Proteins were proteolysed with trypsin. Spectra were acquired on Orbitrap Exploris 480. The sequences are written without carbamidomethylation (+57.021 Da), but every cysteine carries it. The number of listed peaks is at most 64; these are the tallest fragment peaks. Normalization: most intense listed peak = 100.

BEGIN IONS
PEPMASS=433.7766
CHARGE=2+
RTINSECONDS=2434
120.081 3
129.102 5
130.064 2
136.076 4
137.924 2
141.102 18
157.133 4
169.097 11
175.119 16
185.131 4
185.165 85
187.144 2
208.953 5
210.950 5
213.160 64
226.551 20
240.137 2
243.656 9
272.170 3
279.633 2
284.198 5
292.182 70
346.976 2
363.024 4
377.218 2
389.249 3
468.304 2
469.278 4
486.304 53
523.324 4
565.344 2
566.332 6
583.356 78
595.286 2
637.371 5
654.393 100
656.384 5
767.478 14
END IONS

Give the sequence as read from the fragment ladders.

Precursor m/z 433.7766 at 2+ works out to 865.539 Da neutral mass.

y series, reading in from the C-terminus, initial value water plus a proton (19.018):
y1 175.119: +156.101 = R
y3 389.249: +214.130 = a gap (could be L/I + T, in either order)
y4 486.304: +97.055 = P
y5 583.356: +97.052 = P
y6 654.393: +71.037 = A
y7 767.478: +113.085 = L/I
Spacing between the final y ion and MH+: 99.07 = V

b series, read from the N-terminus, beginning at a proton (1.007):
b2 213.160: +212.153 = a gap (could be L/I + V, in either order)
b3 284.198: +71.038 = A

Result: VLAPP[gap 214.130]R, incomplete where a mass is shown. L is written for L/I.

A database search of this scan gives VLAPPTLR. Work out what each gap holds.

The gap of 214.130 is TL, calculated 214.132.
The whole peptide comes to 865.539 Da, against 865.539 measured.

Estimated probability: 0.99
Fragment matches: 654.393 = y6+ | 185.165 = a2+ | 583.356 = y5+ | 292.182 = y5++ | 213.160 = b2+ | 486.304 = y4+ | 141.102 = internal-AP-CO | 175.119 = y1+ | 767.478 = y7+ | 169.097 = internal-AP | 243.656 = y4++ | 566.332 = y5-NH3+ | 284.198 = b3+ | 637.371 = y6-NH3+ | 469.278 = y4-NH3+ | 389.249 = y3+ | 565.344 = y5-H2O+